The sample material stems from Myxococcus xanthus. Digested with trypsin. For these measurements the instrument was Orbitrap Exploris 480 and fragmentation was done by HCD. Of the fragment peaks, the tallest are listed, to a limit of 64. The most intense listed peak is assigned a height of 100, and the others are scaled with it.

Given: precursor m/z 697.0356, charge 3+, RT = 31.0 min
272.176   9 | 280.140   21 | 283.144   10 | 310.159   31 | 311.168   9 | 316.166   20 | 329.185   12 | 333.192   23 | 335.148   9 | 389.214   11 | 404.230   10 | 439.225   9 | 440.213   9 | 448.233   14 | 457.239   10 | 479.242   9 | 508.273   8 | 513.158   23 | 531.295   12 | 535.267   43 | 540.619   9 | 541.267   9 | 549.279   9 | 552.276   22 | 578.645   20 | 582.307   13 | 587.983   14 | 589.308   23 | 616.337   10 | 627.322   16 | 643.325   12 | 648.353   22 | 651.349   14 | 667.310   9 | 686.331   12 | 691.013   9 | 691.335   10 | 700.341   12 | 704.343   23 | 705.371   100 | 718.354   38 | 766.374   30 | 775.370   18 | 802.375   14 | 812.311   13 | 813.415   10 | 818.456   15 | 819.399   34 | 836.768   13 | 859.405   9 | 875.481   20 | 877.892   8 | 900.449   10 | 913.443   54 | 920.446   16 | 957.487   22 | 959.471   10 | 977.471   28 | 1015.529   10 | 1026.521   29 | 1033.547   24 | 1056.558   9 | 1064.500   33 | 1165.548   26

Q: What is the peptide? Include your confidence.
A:
1. FTTK(+226.08)PVGVGTGLGLSIC(+57.02)R: fairly confident

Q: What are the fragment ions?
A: 705.37 is y6, 535.27 is y4, 1033.55 is y10, 704.34 is b4, 957.49 is b7, 648.35 is y5, 316.17 is y5-NH3^2, 875.48 is y8, 627.32 is b11-H2O^2, 818.46 is y7, 448.23 is y3, 329.19 is int GTGL, 686.33 is b4-H2O, 1015.53 is y10-H2O, 335.15 is y2, 1056.56 is b8, 479.24 is b7^2, 508.27 is y10-H2O^2